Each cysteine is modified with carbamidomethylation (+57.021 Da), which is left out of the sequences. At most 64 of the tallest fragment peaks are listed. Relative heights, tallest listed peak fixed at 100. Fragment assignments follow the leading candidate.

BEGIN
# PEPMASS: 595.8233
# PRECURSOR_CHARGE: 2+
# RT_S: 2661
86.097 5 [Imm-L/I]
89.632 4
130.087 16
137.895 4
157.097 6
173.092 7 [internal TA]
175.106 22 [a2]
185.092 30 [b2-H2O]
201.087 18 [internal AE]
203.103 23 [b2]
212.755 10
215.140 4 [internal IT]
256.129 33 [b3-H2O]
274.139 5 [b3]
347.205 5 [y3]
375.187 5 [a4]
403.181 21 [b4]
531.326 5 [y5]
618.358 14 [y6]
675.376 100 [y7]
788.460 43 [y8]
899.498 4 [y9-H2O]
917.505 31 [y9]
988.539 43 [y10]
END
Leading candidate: TTAEIGSAITAR - 0.99
Molecular formula: C49H87N15O19
Calculated mass: 1189.6303 Da
Precursor error: +1.5 ppm
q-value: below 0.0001
Precursor neutral mass: 1189.632 Da

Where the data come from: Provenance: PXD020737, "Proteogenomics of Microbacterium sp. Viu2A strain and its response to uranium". The material is from Microbacterium sp. Sample details: strain: Viu2A. Peptides were produced with trypsin as the protease. Measured on Q Exactive HF.